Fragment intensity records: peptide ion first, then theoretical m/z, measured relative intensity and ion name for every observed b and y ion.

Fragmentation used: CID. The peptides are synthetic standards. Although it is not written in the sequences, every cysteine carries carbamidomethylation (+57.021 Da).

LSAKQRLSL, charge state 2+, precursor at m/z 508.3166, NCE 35
- 244.663 (14) y4²⁺
- 342.711 (10) b6²⁺
- 372.740 (10) y6²⁺
- 399.253 (14) b7²⁺
- 400.255 (5) b4
- 408.259 (52) y7²⁺
- 442.769 (100) b8²⁺
- 451.775 (100) y8²⁺
- 488.319 (10) y4
- 616.378 (38) y5
- 684.415 (10) b6
- 744.473 (10) y6
- 815.510 (10) y7

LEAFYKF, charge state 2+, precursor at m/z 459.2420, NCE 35
- 166.086 (18) y1
- 243.134 (54) b2
- 294.181 (7) y2
- 314.171 (11) b3
- 338.179 (2) y5²⁺
- 376.703 (13) b6²⁺
- 402.700 (2) y6²⁺
- 604.313 (27) y4
- 624.303 (8) b5
- 675.350 (100) y5
- 752.398 (24) b6
- 804.393 (5) y6

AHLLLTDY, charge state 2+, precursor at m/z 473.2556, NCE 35
- 182.081 (42) y1
- 209.103 (2) b2
- 297.108 (44) y2
- 322.187 (4) b3
- 382.719 (7) b7²⁺
- 398.156 (36) y3
- 435.271 (14) b4
- 511.240 (13) y4
- 548.355 (56) b5
- 624.324 (2) y5
- 649.403 (51) b6
- 737.408 (2) y6
- 764.430 (100) b7

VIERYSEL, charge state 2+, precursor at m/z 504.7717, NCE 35
- 213.160 (25) b2
- 261.145 (6) y2
- 331.187 (2) b5²⁺
- 334.174 (4) y5²⁺
- 342.202 (7) b3
- 348.177 (5) y3
- 374.703 (6) b6²⁺
- 398.695 (4) y6²⁺
- 439.224 (48) b7²⁺
- 455.237 (5) y7²⁺
- 498.303 (10) b4
- 511.240 (2) y4
- 661.367 (14) b5
- 667.341 (10) y5
- 748.399 (32) b6
- 796.384 (100) y6
- 877.441 (71) b7
- 909.468 (6) y7

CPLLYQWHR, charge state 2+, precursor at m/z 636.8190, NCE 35
- 258.091 (5) b2
- 312.178 (13) y2
- 313.662 (3) y4²⁺
- 371.175 (49) b3
- 395.193 (3) y5²⁺
- 451.735 (4) y6²⁺
- 484.259 (30) b4
- 498.257 (26) y3
- 508.277 (33) y7²⁺
- 549.763 (2) b8²⁺
- 556.804 (26) y8²⁺
- 626.316 (27) y4
- 647.322 (4) b5
- 775.381 (8) b6
- 789.379 (100) y5
- 902.463 (37) y6
- 961.460 (6) b7
- 1015.547 (18) y7
- 1098.519 (14) b8

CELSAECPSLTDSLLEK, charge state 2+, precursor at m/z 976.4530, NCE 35
- 290.081 (4) b2
- 389.239 (4) y3
- 403.165 (12) b3
- 490.197 (4) b4
- 502.324 (3) y4
- 503.277 (1) y9²⁺
- 561.234 (5) b5
- 589.356 (7) y5
- 631.818 (3) y11²⁺
- 690.276 (13) b6
- 704.383 (8) y6
- 731.858 (2) y13²⁺
- 775.374 (3) y14²⁺
- 805.430 (20) y7
- 831.916 (22) y15²⁺
- 850.307 (23) b7
- 896.438 (1) y16²⁺
- 918.514 (7) y8
- 947.360 (4) b8
- 1005.546 (7) y9
- 1034.392 (2) b9
- 1102.599 (100) y10
- 1147.476 (6) b10
- 1248.524 (3) b11
- 1262.630 (72) y11
- 1363.550 (4) b12
- 1391.672 (33) y12
- 1450.583 (2) b13
- 1462.709 (18) y13
- 1549.741 (22) y14
- 1563.667 (3) b14
- 1662.825 (5) y15
- 1676.751 (5) b15
- 1805.793 (4) b16

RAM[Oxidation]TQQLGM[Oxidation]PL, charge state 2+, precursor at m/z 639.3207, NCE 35
- 229.155 (40) y2
- 375.181 (1) b3
- 376.190 (3) y3
- 433.212 (5) y4
- 476.229 (1) b4
- 525.247 (13) b9²⁺
- 546.296 (7) y5
- 573.773 (3) b10²⁺
- 604.287 (7) b5
- 674.354 (4) y6
- 732.346 (8) b6
- 845.430 (17) b7
- 902.451 (7) b8
- 903.460 (4) y8
- 1049.487 (100) b9
- 1050.496 (48) y9

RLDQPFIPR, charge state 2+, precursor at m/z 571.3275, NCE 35
- 175.119 (3) y1
- 270.192 (6) b2
- 272.172 (9) y2
- 305.669 (2) b5²⁺
- 385.256 (100) y3
- 513.278 (15) b4
- 532.324 (4) y4
- 629.377 (18) y5
- 757.436 (92) y6
- 870.483 (24) b7
- 872.462 (8) y7
- 967.536 (4) b8
- 985.547 (9) y8

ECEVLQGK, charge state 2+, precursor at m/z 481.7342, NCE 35
- 204.134 (27) y2
- 272.676 (2) y5²⁺
- 290.081 (3) b2
- 332.193 (54) y3
- 419.123 (1) b3
- 445.277 (100) y4
- 518.192 (1) b4
- 544.345 (19) y5
- 631.276 (1) b5
- 673.388 (21) y6
- 759.334 (2) b6